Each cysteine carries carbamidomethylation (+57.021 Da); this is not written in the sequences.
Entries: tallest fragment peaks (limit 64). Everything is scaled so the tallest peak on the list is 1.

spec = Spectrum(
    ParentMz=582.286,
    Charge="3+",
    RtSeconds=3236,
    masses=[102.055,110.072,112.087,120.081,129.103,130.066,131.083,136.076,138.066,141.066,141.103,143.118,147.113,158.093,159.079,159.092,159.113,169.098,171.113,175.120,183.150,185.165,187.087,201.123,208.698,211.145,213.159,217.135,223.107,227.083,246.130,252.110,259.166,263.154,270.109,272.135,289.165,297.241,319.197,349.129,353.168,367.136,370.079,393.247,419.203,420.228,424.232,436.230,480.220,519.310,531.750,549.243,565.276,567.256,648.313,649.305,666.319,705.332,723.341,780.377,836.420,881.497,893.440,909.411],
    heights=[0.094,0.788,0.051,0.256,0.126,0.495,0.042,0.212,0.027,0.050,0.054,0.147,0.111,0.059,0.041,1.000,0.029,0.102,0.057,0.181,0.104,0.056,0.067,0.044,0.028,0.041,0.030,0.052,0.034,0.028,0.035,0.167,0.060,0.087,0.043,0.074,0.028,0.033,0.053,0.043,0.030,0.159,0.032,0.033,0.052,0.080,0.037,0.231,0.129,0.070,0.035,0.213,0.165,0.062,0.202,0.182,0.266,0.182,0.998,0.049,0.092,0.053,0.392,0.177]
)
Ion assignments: imm. E (102.055), imm. H (110.072), imm. R-17 (112.087), imm. F (120.081), int(GI-28) (143.118), y1-17 (158.093), imm. W (159.092), int(GI) (171.113), y1 (175.120), int(LS) (201.123), b2 (252.110), y2-17 (272.135), y2 (289.165), b3-18 (349.129), y6-18(2+) (353.168), b3 (367.136), y3-17 (419.203), y3 (436.230), b4 (480.220), b10-17(2+) (531.750), b5-18 (549.243), y4 (565.276), b5 (567.256), b6-18 (648.313), b6-17 (649.305), b6 (666.319), y6-18 (705.332), y6 (723.341), y7 (836.420), y8 (893.440), b8 (909.411)
Possible identities:
1. HNDLSVWGIGTEFNR (confidence 99%)
Formula: C77H113N23O24
Protein match: DNA helicase RecQ (recQ, S6A2D8)
Precursor neutral mass: 1743.836 Da

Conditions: Sample details: organism: Treponema pedis; material: cell pellet. Digest: trypsin. Acquisition instrument: Q Exactive.